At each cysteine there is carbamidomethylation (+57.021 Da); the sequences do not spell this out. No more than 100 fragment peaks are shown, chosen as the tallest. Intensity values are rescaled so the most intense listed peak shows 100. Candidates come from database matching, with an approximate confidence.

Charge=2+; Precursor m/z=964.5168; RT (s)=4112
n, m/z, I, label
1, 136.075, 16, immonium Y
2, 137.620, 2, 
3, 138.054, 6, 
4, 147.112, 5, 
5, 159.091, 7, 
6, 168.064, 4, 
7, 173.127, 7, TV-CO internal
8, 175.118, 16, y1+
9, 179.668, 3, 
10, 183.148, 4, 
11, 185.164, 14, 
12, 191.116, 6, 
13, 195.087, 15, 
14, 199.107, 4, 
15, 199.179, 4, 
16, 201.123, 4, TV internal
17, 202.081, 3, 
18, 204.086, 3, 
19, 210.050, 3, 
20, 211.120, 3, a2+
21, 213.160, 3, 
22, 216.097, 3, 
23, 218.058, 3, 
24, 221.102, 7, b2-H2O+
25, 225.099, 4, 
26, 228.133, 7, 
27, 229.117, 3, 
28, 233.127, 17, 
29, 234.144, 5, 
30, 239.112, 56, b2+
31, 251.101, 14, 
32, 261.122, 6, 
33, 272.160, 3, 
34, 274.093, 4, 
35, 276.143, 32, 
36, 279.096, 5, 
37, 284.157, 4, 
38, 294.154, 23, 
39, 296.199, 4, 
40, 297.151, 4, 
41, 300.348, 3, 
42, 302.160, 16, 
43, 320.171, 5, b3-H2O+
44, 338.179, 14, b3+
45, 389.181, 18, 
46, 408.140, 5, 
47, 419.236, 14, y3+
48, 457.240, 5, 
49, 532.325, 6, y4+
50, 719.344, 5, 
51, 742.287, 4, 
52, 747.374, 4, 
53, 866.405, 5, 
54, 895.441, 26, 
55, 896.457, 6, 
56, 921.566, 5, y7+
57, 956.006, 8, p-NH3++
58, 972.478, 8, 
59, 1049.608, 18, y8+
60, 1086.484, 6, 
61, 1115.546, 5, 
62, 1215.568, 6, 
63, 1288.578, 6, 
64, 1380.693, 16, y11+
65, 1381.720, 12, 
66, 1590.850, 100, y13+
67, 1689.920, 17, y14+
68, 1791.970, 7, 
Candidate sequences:
#1 HTVPLSEDQLLYLPFR 99%
PTMs: none; Theoretical neutral mass: 1927.0203 Da; Error: -0.7 ppm; Matched intensity: 46%; Backbone bonds with an ion: 8 of 15; Protein match: Prostatic acid phosphatase (ACP3, P15309); Neutral mass: 1927.019 Da

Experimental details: Organism of origin: Homo sapiens. Sample details: material: urine; method: MStern blot, Q Exactive, 75 min gradient, DDA. The fragmentation method was HCD.